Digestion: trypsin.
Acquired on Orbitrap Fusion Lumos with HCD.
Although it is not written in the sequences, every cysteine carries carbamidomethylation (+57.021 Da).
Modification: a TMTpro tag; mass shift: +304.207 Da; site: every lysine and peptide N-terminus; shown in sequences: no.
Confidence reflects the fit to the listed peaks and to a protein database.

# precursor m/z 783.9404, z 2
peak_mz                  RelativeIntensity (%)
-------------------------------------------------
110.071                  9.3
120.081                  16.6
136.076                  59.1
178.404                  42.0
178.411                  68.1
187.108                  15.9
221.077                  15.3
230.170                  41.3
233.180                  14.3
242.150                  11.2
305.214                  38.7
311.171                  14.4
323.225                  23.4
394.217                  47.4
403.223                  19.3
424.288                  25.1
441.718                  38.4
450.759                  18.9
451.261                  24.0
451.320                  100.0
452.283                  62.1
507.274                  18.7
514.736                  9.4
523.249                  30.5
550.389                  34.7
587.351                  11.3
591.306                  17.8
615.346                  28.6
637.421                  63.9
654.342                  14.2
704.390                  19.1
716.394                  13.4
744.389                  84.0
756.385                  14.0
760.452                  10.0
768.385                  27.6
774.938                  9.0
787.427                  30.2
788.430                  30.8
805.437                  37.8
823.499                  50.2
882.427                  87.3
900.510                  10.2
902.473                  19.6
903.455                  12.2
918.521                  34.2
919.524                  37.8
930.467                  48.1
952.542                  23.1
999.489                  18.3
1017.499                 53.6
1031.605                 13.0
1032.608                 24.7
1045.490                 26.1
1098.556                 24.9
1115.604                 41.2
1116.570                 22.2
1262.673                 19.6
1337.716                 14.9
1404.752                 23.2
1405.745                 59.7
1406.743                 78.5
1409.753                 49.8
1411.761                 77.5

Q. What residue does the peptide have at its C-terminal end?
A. Lysine, i.e. K.

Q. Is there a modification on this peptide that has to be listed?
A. Negative.

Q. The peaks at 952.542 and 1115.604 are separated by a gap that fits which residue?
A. The interval measures 163.062 and matches tyrosine (Y), residue mass 163.063.

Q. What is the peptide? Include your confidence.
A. FYEWSVK
Conf.: 90%

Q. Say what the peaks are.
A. 120.081 imm F, 136.076 imm Y, 305.214 tag ion, 424.288 a_1, 451.320 y_1, 452.283 b_1, 550.389 y_2, 587.351 a_2, 615.346 b_2, 637.421 y_3, 716.394 a_3, 744.389 b_3, 774.938 prec-H2O^2+, 823.499 y_4, 902.473 a_4, 930.467 b_4, 952.542 y_5, 999.489 b_5-H2O, 1017.499 b_5, 1098.556 b_6-H2O, 1115.604 y_6, 1116.570 b_6

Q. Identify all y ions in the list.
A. y1, y2, y3, y4, y5 and y6.

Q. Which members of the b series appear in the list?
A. b1, b2, b3, b4, b5 and b6.